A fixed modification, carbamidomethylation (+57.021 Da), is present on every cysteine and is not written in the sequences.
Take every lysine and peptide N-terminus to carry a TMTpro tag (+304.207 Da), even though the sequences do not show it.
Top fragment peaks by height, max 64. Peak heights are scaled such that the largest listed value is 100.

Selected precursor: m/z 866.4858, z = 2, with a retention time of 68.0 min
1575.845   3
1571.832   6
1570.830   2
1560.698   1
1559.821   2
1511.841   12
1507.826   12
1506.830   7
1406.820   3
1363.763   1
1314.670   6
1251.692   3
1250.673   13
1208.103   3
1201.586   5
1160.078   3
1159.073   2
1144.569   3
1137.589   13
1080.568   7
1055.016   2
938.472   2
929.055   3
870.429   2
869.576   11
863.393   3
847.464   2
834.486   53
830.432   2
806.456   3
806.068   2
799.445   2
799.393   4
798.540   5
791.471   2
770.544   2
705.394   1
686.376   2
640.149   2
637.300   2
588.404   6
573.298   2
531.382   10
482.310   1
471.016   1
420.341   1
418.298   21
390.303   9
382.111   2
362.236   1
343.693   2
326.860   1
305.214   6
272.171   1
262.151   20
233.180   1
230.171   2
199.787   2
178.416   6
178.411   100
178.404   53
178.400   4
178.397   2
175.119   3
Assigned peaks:
y1 175.119
y2 262.151
intact tag 305.214
a1 390.303
b1 418.298
b2 531.382
y5-CH4SO 573.298
b3 588.404
y5 637.300
a5 770.544
b5 798.540
y7-CH4SO 799.393
p-CH4SO²⁺ 834.486
y7 863.393
b6 869.576
y8-CH4SO 870.429
y10-CH4SO 1080.568
y11-CH4SO 1137.589
y10 1144.569
y11 1201.586
y12-CH4SO 1250.673
y12 1314.670
b11-CH4SO 1406.820
Leading candidate: ILGPLAPEM[Oxidation]IDSR
Chance of being right: 99%
Modified residues: oxidation on M9
Chemical formula: C70[13C]7H131N17[15N]2O23S
Monoisotopic mass: 1730.9561 Da
Mass error: +0.5 ppm
Intensity explained: 44%
Bond coverage: 8 of 12
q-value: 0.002
Protein match: CDK5 regulatory subunit-associated protein 2 (CDK5RAP2, Q96SN8)
Residues: 1185-1197
Organism: Homo sapiens
Measured neutral mass: 1730.957 Da

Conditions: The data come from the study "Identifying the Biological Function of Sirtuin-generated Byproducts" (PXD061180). The sample under study is from Homo sapiens. Sample details: strain: HCT116; material: cell lysate; extract: soluble fraction after 48-58 °C heat gradient; multiplexed treatments: water control, O-acetyl-ADP-ribose, ADP-ribose, nicotinamide, NAD, AMP (1 mM each). Digest: trypsin. Acquisition: HCD on Orbitrap Fusion Lumos.